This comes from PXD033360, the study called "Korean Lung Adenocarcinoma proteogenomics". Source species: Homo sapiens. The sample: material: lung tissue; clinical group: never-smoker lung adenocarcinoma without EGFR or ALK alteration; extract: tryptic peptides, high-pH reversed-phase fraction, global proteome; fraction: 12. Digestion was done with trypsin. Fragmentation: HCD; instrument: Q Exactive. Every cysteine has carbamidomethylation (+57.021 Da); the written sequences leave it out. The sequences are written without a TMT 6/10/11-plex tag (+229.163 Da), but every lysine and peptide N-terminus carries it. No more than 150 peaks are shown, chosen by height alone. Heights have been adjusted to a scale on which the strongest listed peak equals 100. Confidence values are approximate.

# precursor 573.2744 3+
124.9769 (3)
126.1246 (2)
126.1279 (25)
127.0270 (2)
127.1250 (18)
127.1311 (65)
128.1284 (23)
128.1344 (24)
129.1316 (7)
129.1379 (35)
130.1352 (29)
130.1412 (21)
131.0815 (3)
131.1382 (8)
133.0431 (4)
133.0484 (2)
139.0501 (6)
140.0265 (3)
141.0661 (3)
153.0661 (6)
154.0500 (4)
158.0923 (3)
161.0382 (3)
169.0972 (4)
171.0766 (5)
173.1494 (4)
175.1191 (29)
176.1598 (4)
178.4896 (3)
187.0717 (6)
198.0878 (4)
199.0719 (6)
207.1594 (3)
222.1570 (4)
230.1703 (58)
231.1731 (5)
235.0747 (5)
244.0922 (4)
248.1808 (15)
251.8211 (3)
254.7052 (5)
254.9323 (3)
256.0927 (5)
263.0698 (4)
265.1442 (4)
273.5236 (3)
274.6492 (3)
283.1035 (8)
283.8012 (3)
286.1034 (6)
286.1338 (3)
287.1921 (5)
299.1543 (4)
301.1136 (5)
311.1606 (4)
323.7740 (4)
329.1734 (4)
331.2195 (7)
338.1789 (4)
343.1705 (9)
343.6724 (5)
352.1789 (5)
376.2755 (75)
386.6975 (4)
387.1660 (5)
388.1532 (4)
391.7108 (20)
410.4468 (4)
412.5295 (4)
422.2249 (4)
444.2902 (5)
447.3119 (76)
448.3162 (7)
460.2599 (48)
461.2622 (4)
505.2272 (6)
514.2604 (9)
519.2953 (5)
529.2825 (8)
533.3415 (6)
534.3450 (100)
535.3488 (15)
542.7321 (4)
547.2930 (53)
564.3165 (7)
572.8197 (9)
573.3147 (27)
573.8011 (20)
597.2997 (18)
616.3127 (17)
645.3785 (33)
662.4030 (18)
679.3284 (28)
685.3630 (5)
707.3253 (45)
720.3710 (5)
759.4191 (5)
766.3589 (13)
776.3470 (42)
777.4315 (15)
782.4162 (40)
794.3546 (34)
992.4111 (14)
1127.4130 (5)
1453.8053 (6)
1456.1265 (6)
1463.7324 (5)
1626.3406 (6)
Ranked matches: {"TESCSM(ox)DQSAK": "very strong"}
PTMs: oxidation on M6
Chemical formula: C62[13C]8H118N16[15N]2O27S2
Theoretical neutral mass: 1716.8064 Da
Explained intensity: 67%
Bonds covered: 10 of 10
Protein match: Cathepsin E (CTSE, P14091)
Peptide ends: one end was not made by the enzyme
Labelled peaks: y1 = 376.2755 | y2 = 447.3119 | y3 = 534.3450 | y4 = 662.4030 | y5 = 777.4315 | b1 = 331.2195 | b2 = 460.2599 | b3 = 547.2930 | b4 = 707.3253 | b5 = 794.3546 | y4-NH3 = 645.3785 | y5-H2O = 759.4191 | b3-H2O = 529.2825 | b5-H2O = 776.3470 | a3 = 519.2953 | a4 = 679.3284 | a5 = 766.3589 | SM(ox) internal = 235.0747 | DQ internal = 244.0922 | M(ox)D internal = 263.0698 | immonium C(cam) = 133.0431 | tag ion = 230.1703 | reporter ion = 126.1246 | reporter ion = 126.1279 | reporter ion = 127.1250 | reporter ion = 127.1311 | reporter ion = 128.1284 | reporter ion = 128.1344 | reporter ion = 129.1316 | reporter ion = 129.1379 | reporter ion = 130.1352 | reporter ion = 130.1412 | reporter ion = 131.1382 | tag ion iso1 = 231.1731 | y2 iso1 = 448.3162 | b2 iso1 = 461.2622 | y3 iso1 = 535.3488